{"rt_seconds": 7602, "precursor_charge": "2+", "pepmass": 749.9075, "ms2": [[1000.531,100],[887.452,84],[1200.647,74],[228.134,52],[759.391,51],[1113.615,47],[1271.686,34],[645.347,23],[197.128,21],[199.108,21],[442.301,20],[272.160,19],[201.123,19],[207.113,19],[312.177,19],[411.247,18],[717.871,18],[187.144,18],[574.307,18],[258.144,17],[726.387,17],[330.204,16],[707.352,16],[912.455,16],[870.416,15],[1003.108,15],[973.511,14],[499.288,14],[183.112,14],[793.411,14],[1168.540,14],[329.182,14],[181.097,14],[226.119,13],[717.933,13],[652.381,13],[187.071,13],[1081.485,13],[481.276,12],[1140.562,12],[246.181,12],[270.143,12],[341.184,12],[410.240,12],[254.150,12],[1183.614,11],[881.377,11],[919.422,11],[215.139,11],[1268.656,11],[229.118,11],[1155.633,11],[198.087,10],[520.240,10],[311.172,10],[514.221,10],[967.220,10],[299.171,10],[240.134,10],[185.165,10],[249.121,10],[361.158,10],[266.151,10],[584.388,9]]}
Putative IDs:
1. GAVASLLQNAYVHR (very high)
Precursor mass error: -3.2 ppm
Share of listed intensity explained: 56%
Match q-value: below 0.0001
Protein match: Magnesium-chelatase 67 kDa subunit (bchD, Q93SW0)
Location: 453-466
Stretches of unproven order: G1-V3, H13-R14
Marked peaks: 312.177 (y2); 411.247 (y3); 574.307 (y4); 645.347 (y5); 759.391 (y6); 887.452 (y7); 1000.531 (y8); 1113.615 (y9); 1200.647 (y10); 1271.686 (y11); 228.134 (b3); 299.171 (b4); 499.288 (b6); 870.416 (y7-17); 1183.614 (y10-17); 481.276 (b6-18); 183.112 (internal-SL-18); 201.123 (internal-SL); 240.134 (internal-VAS-18); 254.150 (internal-ASL-18); 258.144 (internal-VAS); 272.160 (internal-ASL); 329.182 (internal-AVAS)

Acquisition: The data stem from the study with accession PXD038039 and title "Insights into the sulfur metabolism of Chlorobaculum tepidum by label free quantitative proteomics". organism=Chlorobaculum tepidum TLS. The sample: material: whole cell lysate; time: 20 hours post incubation. The protease used was trypsin. Fragmentation was done with HCD.